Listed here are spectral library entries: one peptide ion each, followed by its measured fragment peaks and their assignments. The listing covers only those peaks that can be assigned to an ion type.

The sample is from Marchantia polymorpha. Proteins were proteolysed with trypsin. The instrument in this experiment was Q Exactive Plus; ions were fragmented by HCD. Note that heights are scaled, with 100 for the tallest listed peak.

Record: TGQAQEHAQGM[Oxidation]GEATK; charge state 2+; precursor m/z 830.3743
101.071 15 Imm-Q
129.102 11 y1-H2O
130.086 6 y1-NH3
147.112 10 y1
230.149 4 y2-H2O
248.160 18 y2
287.135 16 b3
319.197 19 y3
358.170 10 b4
469.199 3 b5-NH3
486.228 4 b5
505.261 8 y5
597.262 4 b6-H2O
598.248 4 b6-NH3
615.269 4 b6
643.278 4 y12-NH3++
645.321 7 y7-CH4SO
655.306 5 y13-CH4SO++
671.277 5 b13++
687.305 10 y13++
709.309 11 y7
724.334 6 a7
742.827 5 y14-NH3++
752.335 14 b7
798.373 100 p-CH4SO++
820.349 3 y8-NH3
821.367 14 p-H2O++
821.865 20 p-NH3++
823.367 14 b8
837.370 6 y8
844.408 7 y9-CH4SO
908.415 13 y9
951.421 11 b9
981.476 12 y10-CH4SO
1008.442 3 b10
1045.475 13 y10
1156.481 4 y11-H2O
1174.498 7 y11
1302.555 4 y12
1341.521 5 b13
1412.576 4 b14
Chance of being right: 99%

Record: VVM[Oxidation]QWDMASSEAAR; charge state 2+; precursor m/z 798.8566
101.071 13 Imm-Q
104.053 17 Imm-M
159.090 7 Imm-W
171.149 22 a2
175.089 17 int(MA-CO)
175.118 30 y1
199.143 30 b2
203.084 47 int(MA)
246.156 9 y2
247.108 9 int(VM[Oxidation])
276.100 48 int(M[Oxidation]Q)
317.191 10 y3
346.178 45 b3
474.235 16 b4
533.267 14 y5
577.204 11 int(M[Oxidation]QWD)
620.297 35 y6
660.310 9 b5
691.340 40 y7
699.789 18 y12++
766.858 14 p-CH4SO++
789.858 21 p-H2O++
822.375 47 y8
937.404 100 y9
1123.484 93 y10
1233.510 8 y11-H2O
1234.499 20 y11-NH3
1251.538 61 y11
Chance of being right: 90%

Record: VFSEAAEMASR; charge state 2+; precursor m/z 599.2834
102.055 7 Imm-E
120.081 70 Imm-F
159.076 4 int(AS)
175.118 18 y1
189.086 5 int(SE-CO)
199.071 4 int(SE-H2O)
207.112 5 int(FS-CO)
217.081 9 int(SE)
219.149 77 a2
235.107 7 int(FS)
247.144 30 b2
262.150 11 y2
288.117 9 int(SEA)
333.188 6 y3
334.175 8 b3
464.228 13 y4
540.742 6 y10-H2O++
593.271 20 y5
664.307 31 y6
735.345 41 y7
864.388 19 y8
951.417 100 y9
1098.482 9 y10
Chance of being right: 99%